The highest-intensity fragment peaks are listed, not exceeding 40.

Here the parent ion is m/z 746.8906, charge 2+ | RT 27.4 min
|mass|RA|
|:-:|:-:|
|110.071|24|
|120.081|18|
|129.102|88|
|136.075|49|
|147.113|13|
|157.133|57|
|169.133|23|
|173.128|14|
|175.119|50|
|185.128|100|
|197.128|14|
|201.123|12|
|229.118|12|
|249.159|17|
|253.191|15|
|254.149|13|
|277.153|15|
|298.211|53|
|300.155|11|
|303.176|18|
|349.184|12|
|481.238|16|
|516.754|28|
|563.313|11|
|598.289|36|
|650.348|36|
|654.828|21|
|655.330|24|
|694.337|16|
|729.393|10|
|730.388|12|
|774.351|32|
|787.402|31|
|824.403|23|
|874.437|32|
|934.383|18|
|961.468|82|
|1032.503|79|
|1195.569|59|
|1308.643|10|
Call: ALLYASSHSTLSSR
Probability: 99%
Molecular formula: C64H105N19O22 | Mass error: -1.0 ppm | Bonds covered: 10 of 13 | Taxon: Homo sapiens | Precursor neutral mass: 1491.767 Da | Order taken from the database: A1-L2, T10-L11
Peak labels:
b2: 185.128
y9: 961.468
y10: 1032.503
y11: 1195.569
a2: 157.133
b3: 298.211
y1: 175.119
Y immonium: 136.075
y11²⁺: 598.289
y6: 650.348
y8: 874.437
y7: 787.402
y10²⁺: 516.754
y12²⁺ 13C: 655.330
H immonium: 110.071
y12²⁺: 654.828
int. LY-CO: 249.159
y9²⁺: 481.238
int. LY: 277.153
int. LS-CO: 173.128
int. LS: 201.123
y3: 349.184
y5: 563.313
y12: 1308.643

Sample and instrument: Sample origin: Homo sapiens. Dissociation method: HCD.